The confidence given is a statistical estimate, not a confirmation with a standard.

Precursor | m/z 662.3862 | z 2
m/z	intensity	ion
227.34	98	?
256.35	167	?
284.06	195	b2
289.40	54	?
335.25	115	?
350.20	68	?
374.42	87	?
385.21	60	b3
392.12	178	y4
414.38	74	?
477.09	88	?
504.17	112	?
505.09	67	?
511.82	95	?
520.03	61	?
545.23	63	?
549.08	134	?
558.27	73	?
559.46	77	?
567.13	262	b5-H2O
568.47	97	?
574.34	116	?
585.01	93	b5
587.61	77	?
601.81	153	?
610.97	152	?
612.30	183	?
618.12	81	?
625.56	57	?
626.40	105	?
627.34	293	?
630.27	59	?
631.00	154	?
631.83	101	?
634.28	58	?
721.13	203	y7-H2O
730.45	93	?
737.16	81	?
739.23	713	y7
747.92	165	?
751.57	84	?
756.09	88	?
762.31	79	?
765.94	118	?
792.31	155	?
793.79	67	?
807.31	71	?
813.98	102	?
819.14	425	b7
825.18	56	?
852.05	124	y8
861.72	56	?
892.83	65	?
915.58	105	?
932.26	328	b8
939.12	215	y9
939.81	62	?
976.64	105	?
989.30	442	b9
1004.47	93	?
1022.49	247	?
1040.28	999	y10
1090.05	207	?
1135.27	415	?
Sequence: [+57.0215]-ILTSLYALGTSK (prob. 0.70)
Measured neutral mass: 1322.758 Da

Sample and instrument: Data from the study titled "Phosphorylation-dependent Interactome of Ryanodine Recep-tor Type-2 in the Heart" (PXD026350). Source species: Mus musculus. Recorded for this sample: material: heart ventricle lysate. Enzyme: trypsin. Measured on LTQ Orbitrap Discovery (CID). Fragment masses are of low resolution, good to about 0.5 m/z.